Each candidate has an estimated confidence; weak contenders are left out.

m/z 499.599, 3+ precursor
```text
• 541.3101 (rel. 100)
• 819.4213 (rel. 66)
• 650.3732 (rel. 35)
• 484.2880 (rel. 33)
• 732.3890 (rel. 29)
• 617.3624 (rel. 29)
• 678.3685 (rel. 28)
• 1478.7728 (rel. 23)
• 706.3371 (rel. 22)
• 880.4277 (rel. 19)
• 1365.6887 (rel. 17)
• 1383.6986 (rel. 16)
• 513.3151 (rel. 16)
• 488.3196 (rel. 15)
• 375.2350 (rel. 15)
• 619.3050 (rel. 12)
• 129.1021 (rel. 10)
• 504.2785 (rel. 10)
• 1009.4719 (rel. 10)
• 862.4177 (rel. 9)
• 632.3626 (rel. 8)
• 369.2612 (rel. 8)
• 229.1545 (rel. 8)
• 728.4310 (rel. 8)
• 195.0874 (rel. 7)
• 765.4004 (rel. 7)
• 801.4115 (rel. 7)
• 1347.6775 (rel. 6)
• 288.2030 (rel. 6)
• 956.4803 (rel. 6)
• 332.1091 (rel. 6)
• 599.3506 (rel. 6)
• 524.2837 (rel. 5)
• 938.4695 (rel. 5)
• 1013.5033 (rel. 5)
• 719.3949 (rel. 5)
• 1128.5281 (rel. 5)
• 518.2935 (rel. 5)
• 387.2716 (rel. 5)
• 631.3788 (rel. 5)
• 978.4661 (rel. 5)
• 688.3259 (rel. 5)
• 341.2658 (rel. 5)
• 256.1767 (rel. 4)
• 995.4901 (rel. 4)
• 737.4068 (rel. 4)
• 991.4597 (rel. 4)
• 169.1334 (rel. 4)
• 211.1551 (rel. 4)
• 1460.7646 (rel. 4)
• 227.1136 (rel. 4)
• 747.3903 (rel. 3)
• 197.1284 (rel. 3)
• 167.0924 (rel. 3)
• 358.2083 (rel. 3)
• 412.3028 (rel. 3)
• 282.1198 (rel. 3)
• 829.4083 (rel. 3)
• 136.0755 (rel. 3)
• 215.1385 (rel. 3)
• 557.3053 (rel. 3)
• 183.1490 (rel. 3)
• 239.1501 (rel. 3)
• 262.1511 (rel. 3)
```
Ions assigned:
- y2 +RL, 288.2030
- y3 +S, 375.2350
- y4 +I, 488.3196
- y5 +E, 617.3624
- y6 +D, 732.3890
- y7 +S, 819.4213
- y8 +H, 956.4803
- y9 +G, 1013.5033
- y10 +N(+0.98), 1128.5281
- b2 +RV, 256.1767
- b3 +L, 369.2612
- b4 +N(+0.98), 484.2880
- b5 +G, 541.3101
- b6 +H, 678.3685
- b7 +S, 765.4004
- b8 +D, 880.4277
- b9 +E, 1009.4719
- b12 +ISR, 1365.6887
- y3-NH3, 358.2083
- y5-H2O, 599.3506
- y7-H2O, 801.4115
- y8-H2O, 938.4695
- y9-H2O, 995.4901
- b2-NH3, 239.1501
- b5-NH3, 524.2837
- b5-H2O++, 262.1511
- b7-H2O, 747.3903
- b8-H2O, 862.4177
- b9-H2O, 991.4597
- b12-H2O, 1347.6775
- a3, 341.2658
- a5, 513.3151
- a6, 650.3732
- a7, 737.4068
- internal-GH-CO, 167.0924
- internal-GH, 195.0874
- internal-GHS, 282.1198
- internal-SDE, 332.1091
Top candidate: RVLN(+0.98)GHSDEISRL
Confidence in the match: secure, 99%
Runners-up: -
Matched intensity: 75%
Bonds covered: 11 of 12
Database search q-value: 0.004
Protein match: Pre-rRNA-processing protein pro-1 (pro-1, Q22006)
Position in protein: 283-295
Taxon: Caenorhabditis elegans
Order not shown by the fragments: R1-V2

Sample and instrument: The sample under study is from Caenorhabditis elegans. Experimental condition: strain: syp-4::ha(ie29); gfp::cosa-1(meIs8); genotype: HA-tagged SYP-4, GFP-tagged COSA-1; material: meiotic nuclei from germline; time: young adult (48 hours after L1); medium: peptone-enriched nematode growth medium with E. coli OP50; treatment: bait: anti-HA antibody (SYP-4::HA); extract: anti-HA immunoprecipitation, in-gel digestion. Proteolysis was carried out with chymotrypsin.